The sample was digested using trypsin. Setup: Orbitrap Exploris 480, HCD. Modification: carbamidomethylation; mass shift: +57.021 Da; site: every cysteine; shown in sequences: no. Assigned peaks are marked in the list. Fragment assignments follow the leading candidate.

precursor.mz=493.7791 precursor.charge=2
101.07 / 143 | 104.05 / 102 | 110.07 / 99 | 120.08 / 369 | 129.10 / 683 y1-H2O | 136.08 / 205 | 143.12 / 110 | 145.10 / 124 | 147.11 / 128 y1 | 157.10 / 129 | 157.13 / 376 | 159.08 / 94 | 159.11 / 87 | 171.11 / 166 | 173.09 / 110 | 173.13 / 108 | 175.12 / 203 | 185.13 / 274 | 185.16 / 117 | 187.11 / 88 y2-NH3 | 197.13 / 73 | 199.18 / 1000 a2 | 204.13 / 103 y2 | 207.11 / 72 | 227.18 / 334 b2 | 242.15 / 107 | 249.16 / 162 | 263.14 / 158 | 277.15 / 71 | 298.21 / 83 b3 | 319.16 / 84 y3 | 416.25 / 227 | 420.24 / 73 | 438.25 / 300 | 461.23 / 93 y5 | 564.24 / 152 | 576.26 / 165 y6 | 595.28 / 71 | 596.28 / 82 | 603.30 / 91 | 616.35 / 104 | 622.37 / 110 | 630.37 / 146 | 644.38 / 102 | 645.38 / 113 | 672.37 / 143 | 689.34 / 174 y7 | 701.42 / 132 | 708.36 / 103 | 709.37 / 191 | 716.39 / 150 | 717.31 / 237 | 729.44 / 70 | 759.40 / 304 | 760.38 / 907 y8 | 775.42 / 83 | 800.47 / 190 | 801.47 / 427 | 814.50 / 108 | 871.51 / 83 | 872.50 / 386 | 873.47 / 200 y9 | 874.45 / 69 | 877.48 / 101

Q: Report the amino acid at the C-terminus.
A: K (lysine).

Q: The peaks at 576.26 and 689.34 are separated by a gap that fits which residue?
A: A difference of 113.08 is observed; it matches leucine or isoleucine (L/I), residue mass 113.08.

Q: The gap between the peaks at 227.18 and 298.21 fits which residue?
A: The gap is 71.03, which matches alanine (A), residue mass 71.04.

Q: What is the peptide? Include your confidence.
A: LIALDAADGK
Assignment confidence: confident, 99%

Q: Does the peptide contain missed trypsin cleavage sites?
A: None.

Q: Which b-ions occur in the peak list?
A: b2 and b3.

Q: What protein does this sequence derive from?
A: Quinoprotein glucose dehydrogenase (gcd, Q1MJK9, Rhizobium johnstonii), residues 293 to 302 (shared; other genes: 17).